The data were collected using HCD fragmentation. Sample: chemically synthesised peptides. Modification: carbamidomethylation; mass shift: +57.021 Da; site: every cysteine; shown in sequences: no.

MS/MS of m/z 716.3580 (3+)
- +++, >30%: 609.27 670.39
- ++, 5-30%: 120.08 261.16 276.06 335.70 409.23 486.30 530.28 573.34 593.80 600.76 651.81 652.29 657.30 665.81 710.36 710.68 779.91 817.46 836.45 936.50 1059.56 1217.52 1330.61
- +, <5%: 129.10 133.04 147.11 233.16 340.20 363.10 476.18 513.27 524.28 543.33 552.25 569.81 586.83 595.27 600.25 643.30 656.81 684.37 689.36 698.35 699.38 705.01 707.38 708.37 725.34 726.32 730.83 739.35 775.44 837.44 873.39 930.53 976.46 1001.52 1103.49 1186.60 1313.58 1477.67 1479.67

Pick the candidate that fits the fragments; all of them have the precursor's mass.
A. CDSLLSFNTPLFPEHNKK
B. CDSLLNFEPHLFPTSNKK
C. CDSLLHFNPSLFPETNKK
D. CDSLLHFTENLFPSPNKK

The answer is D, CDSLLHFTENLFPSPNKK.

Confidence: very strong
Ion assignments:
m/z 120.08: Imm-F
m/z 129.10: y1-H2O
m/z 133.04: a1
m/z 147.11: y1
m/z 233.16: int(LF-CO)
m/z 261.16: int(LF)
m/z 276.06: b2
m/z 335.70: y6^2+
m/z 340.20: int(PNK)
m/z 363.10: b3
m/z 409.23: y7^2+
m/z 476.18: b4
m/z 486.30: y4
m/z 524.28: int(PSPNK)
m/z 552.25: b9^2+
m/z 573.34: y5
m/z 600.76: b10-NH3^2+
m/z 609.27: b10^2+
m/z 656.81: b11-H2O^2+
m/z 657.30: b11-NH3^2+
m/z 665.81: b11^2+
m/z 670.39: y6
m/z 710.36: p-H2O^3+
m/z 710.68: p-NH3^3+
m/z 726.32: b6
m/z 730.83: b12-NH3^2+
m/z 739.35: b12^2+
m/z 779.91: y13^2+
m/z 817.46: y7
m/z 836.45: y14^2+
m/z 873.39: b7
m/z 930.53: y8
m/z 936.50: y16^2+
m/z 1103.49: b9
m/z 1217.52: b10
m/z 1313.58: b11-NH3
m/z 1330.61: b11
m/z 1477.67: b12